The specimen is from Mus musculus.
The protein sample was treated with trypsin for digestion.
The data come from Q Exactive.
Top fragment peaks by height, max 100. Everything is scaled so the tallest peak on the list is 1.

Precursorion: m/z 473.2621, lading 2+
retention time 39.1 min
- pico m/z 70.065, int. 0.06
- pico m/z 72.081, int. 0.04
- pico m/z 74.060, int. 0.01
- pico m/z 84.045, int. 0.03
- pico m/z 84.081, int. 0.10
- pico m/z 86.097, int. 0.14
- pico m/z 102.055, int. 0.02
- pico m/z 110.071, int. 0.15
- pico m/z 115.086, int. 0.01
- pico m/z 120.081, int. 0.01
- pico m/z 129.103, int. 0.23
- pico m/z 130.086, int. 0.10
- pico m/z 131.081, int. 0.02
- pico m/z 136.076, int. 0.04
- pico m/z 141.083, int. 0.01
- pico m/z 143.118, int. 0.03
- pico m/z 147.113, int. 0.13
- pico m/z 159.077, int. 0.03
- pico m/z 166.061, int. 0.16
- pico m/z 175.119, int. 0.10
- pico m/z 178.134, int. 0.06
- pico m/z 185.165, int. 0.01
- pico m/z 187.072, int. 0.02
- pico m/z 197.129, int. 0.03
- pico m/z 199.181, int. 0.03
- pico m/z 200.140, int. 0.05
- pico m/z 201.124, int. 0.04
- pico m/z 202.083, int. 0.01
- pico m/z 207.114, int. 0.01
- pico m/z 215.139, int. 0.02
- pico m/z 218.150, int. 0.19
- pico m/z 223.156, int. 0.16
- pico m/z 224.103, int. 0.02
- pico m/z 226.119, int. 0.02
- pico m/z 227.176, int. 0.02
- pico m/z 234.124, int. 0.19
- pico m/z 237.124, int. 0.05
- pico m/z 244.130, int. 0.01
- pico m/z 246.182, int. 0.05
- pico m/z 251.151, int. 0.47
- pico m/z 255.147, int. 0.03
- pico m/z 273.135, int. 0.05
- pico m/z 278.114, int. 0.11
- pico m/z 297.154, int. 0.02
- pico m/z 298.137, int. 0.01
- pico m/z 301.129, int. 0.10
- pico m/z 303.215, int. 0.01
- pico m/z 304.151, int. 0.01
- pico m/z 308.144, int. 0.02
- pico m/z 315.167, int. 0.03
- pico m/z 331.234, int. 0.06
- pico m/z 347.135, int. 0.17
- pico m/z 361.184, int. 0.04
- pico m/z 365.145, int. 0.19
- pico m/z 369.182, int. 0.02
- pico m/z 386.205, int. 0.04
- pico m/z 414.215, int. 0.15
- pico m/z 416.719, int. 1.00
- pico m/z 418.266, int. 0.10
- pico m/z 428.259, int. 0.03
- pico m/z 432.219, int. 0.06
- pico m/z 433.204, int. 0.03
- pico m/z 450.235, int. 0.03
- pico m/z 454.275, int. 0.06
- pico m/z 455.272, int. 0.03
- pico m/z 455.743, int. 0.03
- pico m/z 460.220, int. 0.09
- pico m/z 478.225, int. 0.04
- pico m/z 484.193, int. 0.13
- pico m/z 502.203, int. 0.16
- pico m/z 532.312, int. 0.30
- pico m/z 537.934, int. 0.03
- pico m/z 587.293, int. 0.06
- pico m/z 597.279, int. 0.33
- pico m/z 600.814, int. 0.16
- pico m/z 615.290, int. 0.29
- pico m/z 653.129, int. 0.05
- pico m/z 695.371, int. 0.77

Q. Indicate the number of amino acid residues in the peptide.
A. 8 residues long.

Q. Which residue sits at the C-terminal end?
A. K, lysine.

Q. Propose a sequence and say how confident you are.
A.
1. LHYNSIAK (secure, 99%)

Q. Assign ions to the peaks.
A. 147.113 -> y1, 218.150 -> y2, 331.234 -> y3, 418.266 -> y4, 532.312 -> y5, 695.371 -> y6, 416.719 -> y7^2, 251.151 -> b2, 414.215 -> b3, 615.290 -> b5, 129.103 -> y1-H2O, 130.086 -> y1-NH3, 200.140 -> y2-H2O, 201.124 -> y2-NH3, 597.279 -> b5-H2O, 223.156 -> a2, 587.293 -> a5, 202.083 -> internal-NS, 273.135 -> internal-HY-CO, 278.114 -> internal-YN, 297.154 -> internal-NSI-H2O, 301.129 -> internal-HY, 315.167 -> internal-NSI, 347.135 -> internal-YNS-H2O, 365.145 -> internal-YNS, 386.205 -> internal-NSIA, 502.203 -> internal-HYNS, 84.081 -> imm K-NH3, 86.097 -> imm L/I, 110.071 -> imm H, 136.076 -> imm Y